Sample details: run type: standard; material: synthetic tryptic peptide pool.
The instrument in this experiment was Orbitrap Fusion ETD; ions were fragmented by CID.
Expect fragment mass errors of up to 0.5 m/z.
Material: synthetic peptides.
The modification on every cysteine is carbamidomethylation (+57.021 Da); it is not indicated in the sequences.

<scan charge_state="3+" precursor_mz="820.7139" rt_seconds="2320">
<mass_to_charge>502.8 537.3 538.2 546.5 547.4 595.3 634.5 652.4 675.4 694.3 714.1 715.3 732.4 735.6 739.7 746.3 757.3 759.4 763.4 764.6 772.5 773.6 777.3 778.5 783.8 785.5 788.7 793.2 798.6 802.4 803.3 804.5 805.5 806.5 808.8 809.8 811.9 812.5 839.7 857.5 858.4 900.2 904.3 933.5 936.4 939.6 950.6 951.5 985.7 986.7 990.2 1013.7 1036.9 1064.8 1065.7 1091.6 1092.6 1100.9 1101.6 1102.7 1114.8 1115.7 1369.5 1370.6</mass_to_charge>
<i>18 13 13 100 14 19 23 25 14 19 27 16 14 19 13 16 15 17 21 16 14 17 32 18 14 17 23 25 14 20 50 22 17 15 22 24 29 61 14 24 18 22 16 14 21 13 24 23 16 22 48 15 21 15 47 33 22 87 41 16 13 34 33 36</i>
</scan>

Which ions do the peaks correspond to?
y5 at 595.3, y6 +V at 694.3, y7 +Y at 857.5, y9 +PH at 1091.6, y9²⁺ at 546.5, y12²⁺ +YGD at 714.1, y13²⁺ +V at 763.4, y15²⁺ +CL at 900.2, y16²⁺ +T at 950.6, y18²⁺ +TA at 1036.9, y20²⁺ +AG at 1100.9, y21³⁺ +Y at 788.7, b13 at 1369.5, b15²⁺ +PH at 802.4, b17²⁺ +YV at 933.5, y9 iso1 at 1092.6

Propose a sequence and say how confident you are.
PYAGTATCLVYGDPHYVTFDGR
Assignment confidence: 0.99

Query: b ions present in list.
b13, b15 and b17.

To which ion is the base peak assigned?
The peak at m/z 546.5 belongs to y9²⁺, i.e. the last 9 residues (PHYVTFDGR), charge 2+.

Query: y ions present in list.
y5, y6, y7, y9, y12, y13, y15, y16, y18, y20 and y21.